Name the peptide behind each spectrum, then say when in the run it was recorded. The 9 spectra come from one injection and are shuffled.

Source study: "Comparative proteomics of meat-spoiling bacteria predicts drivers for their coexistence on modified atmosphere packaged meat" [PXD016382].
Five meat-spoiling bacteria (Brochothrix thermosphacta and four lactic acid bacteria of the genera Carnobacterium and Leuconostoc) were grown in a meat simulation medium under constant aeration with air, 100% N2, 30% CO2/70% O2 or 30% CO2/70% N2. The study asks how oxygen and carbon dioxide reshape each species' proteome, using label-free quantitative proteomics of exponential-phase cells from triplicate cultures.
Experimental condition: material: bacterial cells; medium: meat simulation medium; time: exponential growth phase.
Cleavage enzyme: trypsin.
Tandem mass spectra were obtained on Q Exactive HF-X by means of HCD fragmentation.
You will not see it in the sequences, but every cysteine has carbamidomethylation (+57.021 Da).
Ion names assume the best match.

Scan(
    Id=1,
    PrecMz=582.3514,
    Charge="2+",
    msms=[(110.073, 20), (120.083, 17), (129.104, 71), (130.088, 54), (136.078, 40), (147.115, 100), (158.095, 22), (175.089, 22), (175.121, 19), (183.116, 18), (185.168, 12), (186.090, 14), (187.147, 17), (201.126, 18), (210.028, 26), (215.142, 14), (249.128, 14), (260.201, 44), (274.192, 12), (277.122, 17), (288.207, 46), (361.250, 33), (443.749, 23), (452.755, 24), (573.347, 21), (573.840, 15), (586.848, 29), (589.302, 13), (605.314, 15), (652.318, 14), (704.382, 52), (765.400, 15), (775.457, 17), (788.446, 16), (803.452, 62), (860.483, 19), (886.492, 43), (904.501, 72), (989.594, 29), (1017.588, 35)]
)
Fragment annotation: [(147.115, "y1 +K"), (260.201, "y2 +I"), (361.250, "y3 +T"), (605.314, "b5"), (704.382, "b6 +V"), (803.452, "b7 +V"), (904.501, "b8 +T"), (452.755, "b8 2+"), (1017.588, "b9 +I"), (129.104, "y1-H2O"), (130.088, "y1-NH3"), (886.492, "b8-H2O"), (443.749, "b8-H2O 2+"), (775.457, "a7"), (989.594, "a9"), (573.347, "p-H2O 2+"), (573.840, "p-NH3 2+"), (183.116, "int VT-H2O"), (187.147, "int TI-CO"), (201.126, "int VT"), (215.142, "int TI"), (136.078, "imm Y")]
Best hit: VRGEYVVTIK
Match confidence: 99%
Elution time: 36.7 minutes

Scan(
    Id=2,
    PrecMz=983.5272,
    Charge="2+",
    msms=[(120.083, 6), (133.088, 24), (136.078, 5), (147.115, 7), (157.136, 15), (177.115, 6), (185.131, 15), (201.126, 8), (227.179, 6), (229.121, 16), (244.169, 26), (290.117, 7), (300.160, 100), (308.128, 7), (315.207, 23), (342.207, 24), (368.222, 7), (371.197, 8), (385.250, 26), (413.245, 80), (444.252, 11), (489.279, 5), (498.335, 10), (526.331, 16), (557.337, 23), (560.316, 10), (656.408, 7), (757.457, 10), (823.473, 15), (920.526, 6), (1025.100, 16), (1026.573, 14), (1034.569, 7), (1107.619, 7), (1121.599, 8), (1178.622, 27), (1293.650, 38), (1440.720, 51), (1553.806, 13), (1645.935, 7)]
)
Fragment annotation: [(147.115, "y1 +K"), (244.169, "y2 +P"), (315.207, "y3 +A"), (444.252, "y4 +E"), (557.337, "y5 +L"), (656.408, "y6 +V"), (757.457, "y7 +T"), (920.526, "y8 +Y"), (1034.569, "y9 +N"), (1121.599, "y10 +S"), (1178.622, "y11 +G"), (1293.650, "y12 +D"), (1440.720, "y13 +F"), (1553.806, "y14 +L"), (185.131, "b2 +AI"), (300.160, "b3 +D"), (413.245, "b4 +L"), (526.331, "b5 +L"), (157.136, "a2"), (385.250, "a4"), (498.335, "a5"), (201.126, "int TV"), (227.179, "int LL"), (229.121, "int ID"), (342.207, "int IDL"), (489.279, "int DLLF"), (120.083, "imm F"), (136.078, "imm Y")]
Best hit: AIDLLFDGSNYTVLEAPK
Match confidence: 99%
Elution time: 60.6 minutes

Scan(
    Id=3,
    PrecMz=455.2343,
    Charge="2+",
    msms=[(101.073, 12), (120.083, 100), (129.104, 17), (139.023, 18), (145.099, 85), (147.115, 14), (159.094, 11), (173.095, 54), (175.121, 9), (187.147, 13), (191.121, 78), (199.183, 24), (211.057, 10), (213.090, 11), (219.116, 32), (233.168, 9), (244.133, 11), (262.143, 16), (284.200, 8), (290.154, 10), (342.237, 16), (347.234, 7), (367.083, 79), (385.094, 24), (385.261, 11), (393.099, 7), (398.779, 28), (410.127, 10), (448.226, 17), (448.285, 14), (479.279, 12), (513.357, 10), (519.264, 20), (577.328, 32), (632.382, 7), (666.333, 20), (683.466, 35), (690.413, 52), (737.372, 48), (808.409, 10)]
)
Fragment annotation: [(147.115, "y1 +K"), (262.143, "y2 +D"), (448.226, "y3 +W"), (519.264, "y4 +A"), (666.333, "y5 +F"), (737.372, "y6 +A"), (808.409, "y7 +A"), (173.095, "b2 +TA"), (244.133, "b3 +A"), (129.104, "y1-H2O"), (145.099, "a2"), (191.121, "int AF-CO"), (219.116, "int AF"), (290.154, "int AAF"), (120.083, "imm F"), (159.094, "imm W")]
Best hit: TAAFAWDK
Match confidence: 99%
Apparently also in the isolation window: ILGIKPLR, 2+, precursor 455.32. Ions: y1 175.121, b3 284.200, y3 385.261, y4 513.357, y6 683.466
Elution time: 42.6 minutes

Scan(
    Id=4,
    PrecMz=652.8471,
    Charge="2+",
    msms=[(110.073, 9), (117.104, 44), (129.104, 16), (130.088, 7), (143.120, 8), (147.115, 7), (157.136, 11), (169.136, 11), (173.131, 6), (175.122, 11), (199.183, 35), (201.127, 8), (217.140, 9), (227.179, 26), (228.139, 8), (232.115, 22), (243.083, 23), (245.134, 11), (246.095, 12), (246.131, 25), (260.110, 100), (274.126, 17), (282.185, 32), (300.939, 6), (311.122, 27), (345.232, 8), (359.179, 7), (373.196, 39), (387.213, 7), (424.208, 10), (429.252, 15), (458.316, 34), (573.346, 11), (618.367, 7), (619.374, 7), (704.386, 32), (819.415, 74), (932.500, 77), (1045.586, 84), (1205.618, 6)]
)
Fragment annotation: [(175.122, "y1 +R"), (345.232, "y3 +GL"), (458.316, "y4 +I"), (573.346, "y5 +D"), (704.386, "y6 +M"), (819.415, "y7 +D"), (932.500, "y8 +I"), (1045.586, "y9 +L"), (1205.618, "y10 +C"), (260.110, "b2 +VC"), (373.196, "b3 +L"), (232.115, "a2"), (199.183, "int LI-CO"), (227.179, "int LI"), (246.131, "int CL-CO"), (274.126, "int CL"), (387.213, "int CLI")]
Best hit: VCLIDMDIGLR
Match confidence: 99%
Elution time: 58.1 minutes

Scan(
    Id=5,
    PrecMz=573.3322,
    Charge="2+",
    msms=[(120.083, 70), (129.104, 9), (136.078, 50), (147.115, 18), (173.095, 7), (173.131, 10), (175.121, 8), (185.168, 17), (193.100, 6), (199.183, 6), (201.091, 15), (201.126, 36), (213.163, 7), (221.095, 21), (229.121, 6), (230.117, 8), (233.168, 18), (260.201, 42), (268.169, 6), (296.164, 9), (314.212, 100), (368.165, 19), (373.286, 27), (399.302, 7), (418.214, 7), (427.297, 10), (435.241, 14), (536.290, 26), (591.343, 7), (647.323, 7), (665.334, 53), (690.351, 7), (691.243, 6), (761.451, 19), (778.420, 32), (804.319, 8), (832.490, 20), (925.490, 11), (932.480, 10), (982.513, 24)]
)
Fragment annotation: [(147.115, "y1 +K"), (260.201, "y2 +L"), (591.343, "y5 +TET"), (761.451, "y7 +GL"), (832.490, "y8 +A"), (201.091, "b2 +EA"), (129.104, "y1-H2O"), (296.164, "b3-H2O"), (173.095, "a2")]
Best hit: EAIAGLTETLK
Match confidence: 99%
Apparently also in the isolation window: YGFIETPYR, 2+, precursor 573.29. Ions: y1 175.121, b2 221.095, b3 368.165, y3 435.241, y4 536.290, y5 665.334, y6 778.420, y7 925.490, y8 982.513
Elution time: 46.6 minutes

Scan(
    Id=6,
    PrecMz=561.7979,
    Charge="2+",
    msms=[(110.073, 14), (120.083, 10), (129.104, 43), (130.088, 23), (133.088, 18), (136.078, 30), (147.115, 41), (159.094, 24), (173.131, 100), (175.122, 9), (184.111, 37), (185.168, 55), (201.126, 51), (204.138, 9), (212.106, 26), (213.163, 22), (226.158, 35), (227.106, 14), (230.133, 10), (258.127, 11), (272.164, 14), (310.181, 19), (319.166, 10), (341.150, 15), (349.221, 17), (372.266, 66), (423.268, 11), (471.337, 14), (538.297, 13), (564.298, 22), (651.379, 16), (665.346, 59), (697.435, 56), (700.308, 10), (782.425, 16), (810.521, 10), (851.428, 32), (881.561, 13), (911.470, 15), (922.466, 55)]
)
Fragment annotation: [(175.122, "y1 +R"), (564.298, "y4 +FQN"), (665.346, "y5 +T"), (851.428, "y6 +W"), (922.466, "y7 +A"), (201.126, "b2 +SI"), (272.164, "b3 +A"), (173.131, "a2"), (120.083, "imm F"), (159.094, "imm W")]
Best hit: SIAWTFQNR
Match confidence: 99%
Apparently also in the isolation window: VLNSTTALALPEVPKK, 3+, precursor 561.01. Ions: y1 147.115, b2 213.163, y3 372.266, y4 471.337, y6 697.435, y7 810.521, y8 881.561
Elution time: 46.5 minutes

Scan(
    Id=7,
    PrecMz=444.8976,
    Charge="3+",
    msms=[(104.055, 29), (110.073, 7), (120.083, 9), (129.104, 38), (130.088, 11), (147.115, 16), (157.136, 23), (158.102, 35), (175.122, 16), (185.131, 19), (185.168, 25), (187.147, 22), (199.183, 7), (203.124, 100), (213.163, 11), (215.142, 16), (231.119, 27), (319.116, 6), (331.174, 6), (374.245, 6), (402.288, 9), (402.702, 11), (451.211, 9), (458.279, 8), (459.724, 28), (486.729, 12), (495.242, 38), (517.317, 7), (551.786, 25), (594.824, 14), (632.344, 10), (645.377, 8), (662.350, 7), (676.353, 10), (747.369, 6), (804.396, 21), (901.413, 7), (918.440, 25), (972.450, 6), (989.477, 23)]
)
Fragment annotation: [(175.122, "y1 +R"), (402.288, "y3 +KV"), (517.317, "y4 +D"), (632.344, "y5 +D"), (747.369, "y6 +D"), (804.396, "y7 +G"), (402.702, "y7 2+"), (918.440, "y8 +N"), (459.724, "y8 2+"), (989.477, "y9 +A"), (495.242, "y9 2+"), (551.786, "y10 2+ +I"), (231.119, "b2 +MV"), (901.413, "y8-NH3"), (451.211, "y8-NH3 2+"), (972.450, "y9-NH3"), (486.729, "y9-NH3 2+"), (203.124, "a2"), (157.136, "int IA-CO"), (185.131, "int IA"), (185.168, "int VI-CO"), (213.163, "int VI"), (104.055, "imm M")]
Best hit: MVIANGDDDKVR
Match confidence: 99%
Elution time: 30.9 minutes

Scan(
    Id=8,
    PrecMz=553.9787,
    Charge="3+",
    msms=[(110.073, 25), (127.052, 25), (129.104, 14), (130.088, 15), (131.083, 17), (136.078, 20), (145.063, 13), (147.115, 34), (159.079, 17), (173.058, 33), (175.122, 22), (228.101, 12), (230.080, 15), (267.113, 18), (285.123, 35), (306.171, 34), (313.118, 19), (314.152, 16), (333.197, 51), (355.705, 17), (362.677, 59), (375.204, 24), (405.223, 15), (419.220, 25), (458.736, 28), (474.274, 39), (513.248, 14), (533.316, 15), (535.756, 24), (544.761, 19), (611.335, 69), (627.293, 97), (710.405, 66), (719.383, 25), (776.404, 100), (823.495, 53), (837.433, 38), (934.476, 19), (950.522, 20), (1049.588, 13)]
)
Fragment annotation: [(175.122, "y1 +R"), (375.204, "y3 +AE"), (474.274, "y4 +V"), (611.335, "y5 +H"), (306.171, "y5 2+"), (710.405, "y6 +V"), (355.705, "y6 2+"), (823.495, "y7 +I"), (513.248, "b5"), (627.293, "b6 +N"), (314.152, "b6 2+"), (362.677, "b7 2+ +P"), (837.433, "b8 +L"), (419.220, "b8 2+"), (950.522, "b9 +I"), (1049.588, "b10 +V"), (110.073, "imm H")]
Best hit: GRPSDNPLIVHVAER
Match confidence: 99%
Apparently also in the isolation window: GDGTGGESIWK, 2+, precursor 553.77. Ions: y1 147.115, b2 173.058, b3 230.080, y2 333.197, y4 533.316, y6 719.383, y7 776.404, y9 934.476
Elution time: 38.4 minutes

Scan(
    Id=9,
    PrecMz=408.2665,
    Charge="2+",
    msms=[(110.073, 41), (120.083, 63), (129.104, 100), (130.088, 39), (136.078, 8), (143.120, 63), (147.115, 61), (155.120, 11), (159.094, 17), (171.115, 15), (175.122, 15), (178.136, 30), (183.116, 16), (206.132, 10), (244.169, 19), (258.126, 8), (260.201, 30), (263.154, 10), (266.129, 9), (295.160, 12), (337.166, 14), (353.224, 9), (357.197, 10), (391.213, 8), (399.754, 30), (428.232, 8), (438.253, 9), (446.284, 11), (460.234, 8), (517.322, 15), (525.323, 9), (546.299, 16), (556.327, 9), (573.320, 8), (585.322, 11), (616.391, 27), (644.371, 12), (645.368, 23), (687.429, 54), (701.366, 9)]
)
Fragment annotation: [(147.115, "y1 +K"), (260.201, "y2 +L"), (446.284, "y3 +W"), (517.322, "y4 +A"), (616.391, "y5 +V"), (687.429, "y6 +A"), (556.327, "b5"), (129.104, "y1-H2O"), (130.088, "y1-NH3"), (183.116, "b2-NH3"), (353.224, "b4-NH3"), (399.754, "p-NH3 2+"), (357.197, "int VAW"), (428.232, "int AVAW"), (159.094, "imm W")]
Best hit: KAVAWLK
Match confidence: 99%
Elution time: 35.2 minutes